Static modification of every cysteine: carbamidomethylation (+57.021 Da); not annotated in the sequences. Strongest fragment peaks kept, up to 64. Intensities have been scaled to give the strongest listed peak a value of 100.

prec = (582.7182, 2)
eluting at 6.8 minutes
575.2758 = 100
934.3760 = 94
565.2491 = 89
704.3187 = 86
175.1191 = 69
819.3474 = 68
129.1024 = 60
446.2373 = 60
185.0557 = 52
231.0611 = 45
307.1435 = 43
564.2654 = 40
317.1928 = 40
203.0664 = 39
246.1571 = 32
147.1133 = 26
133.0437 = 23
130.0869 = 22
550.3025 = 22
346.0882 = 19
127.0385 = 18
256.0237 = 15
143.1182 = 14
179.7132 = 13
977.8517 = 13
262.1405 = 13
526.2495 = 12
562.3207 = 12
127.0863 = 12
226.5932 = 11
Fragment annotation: [(129.10, "y_1-H2O"), (130.09, "y_1-NH3"), (133.04, "imm. C(cam)"), (147.11, "y_1"), (203.07, "a_2"), (231.06, "b_2"), (307.14, "y_2"), (346.09, "b_3"), (704.32, "y_5"), (819.35, "y_6"), (934.38, "y_7")]
Top hit: DDDDWNPCK
Conf.: very strong
Close rivals: none
Mods: only the fixed ones | Molecular formula: C47H65N13O20S | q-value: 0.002 | Protein match: Importin subunit beta-1 (KPNB1, Q14974) | Location: 338-346 | Taxon: Homo sapiens

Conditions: The analysed material came from Homo sapiens. Digestion protease: trypsin.